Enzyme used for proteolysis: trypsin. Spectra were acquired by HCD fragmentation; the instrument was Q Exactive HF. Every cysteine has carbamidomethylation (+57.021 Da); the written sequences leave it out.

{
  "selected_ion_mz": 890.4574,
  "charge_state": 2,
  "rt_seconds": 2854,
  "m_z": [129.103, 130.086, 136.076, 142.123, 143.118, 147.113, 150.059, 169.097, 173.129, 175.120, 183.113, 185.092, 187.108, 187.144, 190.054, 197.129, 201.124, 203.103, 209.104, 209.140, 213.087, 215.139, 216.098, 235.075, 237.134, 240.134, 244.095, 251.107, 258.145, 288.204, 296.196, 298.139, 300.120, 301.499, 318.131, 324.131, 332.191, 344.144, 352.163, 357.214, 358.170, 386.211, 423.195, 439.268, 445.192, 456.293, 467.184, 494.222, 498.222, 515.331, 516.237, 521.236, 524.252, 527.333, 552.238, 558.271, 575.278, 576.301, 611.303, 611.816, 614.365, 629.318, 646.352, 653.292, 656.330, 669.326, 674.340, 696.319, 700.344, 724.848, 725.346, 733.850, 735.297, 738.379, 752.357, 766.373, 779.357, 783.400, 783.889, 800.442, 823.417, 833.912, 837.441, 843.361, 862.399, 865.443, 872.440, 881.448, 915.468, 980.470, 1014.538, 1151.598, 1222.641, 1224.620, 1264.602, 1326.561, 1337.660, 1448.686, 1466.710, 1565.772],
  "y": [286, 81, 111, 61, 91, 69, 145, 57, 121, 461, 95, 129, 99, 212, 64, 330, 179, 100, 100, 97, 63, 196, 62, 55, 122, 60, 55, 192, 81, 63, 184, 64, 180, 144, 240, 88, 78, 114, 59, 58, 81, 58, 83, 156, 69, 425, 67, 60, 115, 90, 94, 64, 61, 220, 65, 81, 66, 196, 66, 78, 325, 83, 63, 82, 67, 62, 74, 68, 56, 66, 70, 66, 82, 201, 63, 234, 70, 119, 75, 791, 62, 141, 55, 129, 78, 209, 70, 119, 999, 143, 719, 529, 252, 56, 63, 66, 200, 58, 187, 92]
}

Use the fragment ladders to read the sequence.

Precursor record: m/z 890.4574 | charge 2+ | neutral mass 1778.900 Da.

Here is the y series, read from the C-terminus and starting from water plus a proton (19.018):
y1 175.120: +156.102 = R
y2 288.204: +113.084 = L/I
y4 456.293: +168.089 = tentatively A + P, order unknown
y5 527.333: +71.040 = A
y6 614.365: +87.032 = S
y7 800.442: +186.077 = W
y8 915.468: +115.026 = D
y9 1014.538: +99.070 = V
y10 1151.598: +137.060 = H
y11 1222.641: +71.043 = A
y12 1337.660: +115.019 = D
y13 1466.710: +129.050 = E
y14 1565.772: +99.062 = V
From the last y ion to the intact peptide (MH+): 214.14 = tentatively L/I + T, order unknown

b ladder from the N-terminus, baseline proton = 1.007:
b2 215.139: +214.132 = tentatively L/I + T, order unknown
b? 558.271: +343.132 = a stretch of undetermined residues
b? 629.318: +71.047 = A
b? 766.373: +137.055 = H
b? 865.443: +99.070 = V
b? 980.470: +115.027 = D

These singly charged ions give only part of the sequence: [214.132 Da]VEDAHVDWSA[168.089 Da]LR. Leu and Ile weigh the same, so both are written L.

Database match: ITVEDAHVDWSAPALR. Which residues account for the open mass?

214.132 = IT (calculated 214.132)
168.089 = PA (calculated 168.090)
Whole peptide: calculated 1778.895 Da, measured 1778.900.

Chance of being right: 99%
Peaks accounted for: y8 915.468; y7 800.442; y9 1014.538; y10 1151.598; y1 175.120; y4 456.293; b2-H2O 197.129; y6 614.365; y11 1222.641; b7 766.373; y5 527.333; a2 187.144; b8 865.443; a7 738.379; y12 1337.660; b2 215.139; y10++ 576.301; y13 1466.710; b3-H2O 296.196; int. TV 201.124; y4-NH3 439.268; b9 980.470; y15++ 833.912; int. HV 237.134; int. TV-CO 173.129; precursor-H2O++ 881.448; int. VED 344.144; int. AH 209.104; int. HV-CO 209.140; int. TV-H2O 183.113; y14 1565.772; int. DAH 324.131; b6 629.318; b5 558.271; y11++ 611.816; y13-NH3++ 725.346; int. TVED 445.192; y13++ 733.850; b6-H2O 611.303; y13-H2O++ 724.848; y2 288.204; y12++ 669.326; int. APA 240.134; int. HVD 352.163; y13-H2O 1448.686; int. AP 169.097